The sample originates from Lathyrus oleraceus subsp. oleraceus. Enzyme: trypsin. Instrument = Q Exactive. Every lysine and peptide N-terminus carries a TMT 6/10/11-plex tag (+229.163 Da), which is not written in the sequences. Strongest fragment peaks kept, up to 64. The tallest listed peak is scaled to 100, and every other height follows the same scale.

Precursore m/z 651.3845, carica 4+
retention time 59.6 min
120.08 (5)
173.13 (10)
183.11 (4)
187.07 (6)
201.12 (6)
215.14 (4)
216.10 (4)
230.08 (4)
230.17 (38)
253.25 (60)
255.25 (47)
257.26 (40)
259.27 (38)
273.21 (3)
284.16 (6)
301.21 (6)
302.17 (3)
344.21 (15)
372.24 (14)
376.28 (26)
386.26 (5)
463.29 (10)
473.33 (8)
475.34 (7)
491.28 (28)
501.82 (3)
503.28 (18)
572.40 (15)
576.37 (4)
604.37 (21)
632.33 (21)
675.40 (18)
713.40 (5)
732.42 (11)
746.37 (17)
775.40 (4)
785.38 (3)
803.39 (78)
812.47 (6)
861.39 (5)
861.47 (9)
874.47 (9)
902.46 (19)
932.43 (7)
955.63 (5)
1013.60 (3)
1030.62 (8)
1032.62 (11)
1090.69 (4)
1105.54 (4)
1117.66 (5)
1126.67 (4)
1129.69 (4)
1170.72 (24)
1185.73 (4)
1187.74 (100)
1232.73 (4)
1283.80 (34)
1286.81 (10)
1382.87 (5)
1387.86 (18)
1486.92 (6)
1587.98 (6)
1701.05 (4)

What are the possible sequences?
1. AAMENGVLTVTVPKEEVK [99%]

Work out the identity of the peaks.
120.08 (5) [?]
173.13 (10) [int. TV-CO]
183.11 (4) [int. TV-H2O]
187.07 (6) [?]
201.12 (6) [int. TV]
215.14 (4) [int. LT]
216.10 (4) [?]
230.08 (4) [?]
230.17 (38) [whole tag]
253.25 (60) [?]
255.25 (47) [?]
257.26 (40) [?]
259.27 (38) [?]
273.21 (3) [a1]
284.16 (6) [int. TVT-H2O]
301.21 (6) [b1]
302.17 (3) [int. TVT]
344.21 (15) [?]
372.24 (14) [b2]
376.28 (26) [y1]
386.26 (5) [?]
463.29 (10) [y8^3+]
473.33 (8) [?]
475.34 (7) [y2]
491.28 (28) [?]
501.82 (3) [?]
503.28 (18) [b3]
572.40 (15) [?]
576.37 (4) [?]
604.37 (21) [?]
632.33 (21) [b4]
675.40 (18) [?]
713.40 (5) [int. PKEE]
732.42 (11) [?]
746.37 (17) [b5]
775.40 (4) [a6]
785.38 (3) [b6-H2O]
803.39 (78) [b6]
812.47 (6) [int. PKEEV]
861.39 (5) [?]
861.47 (9) [?]
874.47 (9) [a7]
902.46 (19) [b7]
932.43 (7) [?]
955.63 (5) [?]
1013.60 (3) [?]
1030.62 (8) [?]
1032.62 (11) [?]
1090.69 (4) [y5]
1105.54 (4) [?]
1117.66 (5) [?]
1126.67 (4) [?]
1129.69 (4) [?]
1170.72 (24) [y6-NH3]
1185.73 (4) [?]
1187.74 (100) [y6]
1232.73 (4) [?]
1283.80 (34) [?]
1286.81 (10) [y7]
1382.87 (5) [?]
1387.86 (18) [y8]
1486.92 (6) [y9]
1587.98 (6) [y10]
1701.05 (4) [y11]
Likely interfering peptide: NFLAGEEDNVISQVQRPVK [z=4] - b2 491.28, y3 572.40, b3 604.37, b4 675.40, b5 732.42, b6 861.47, y6 955.63, b8 1105.54, y9 1283.80, y10 1382.87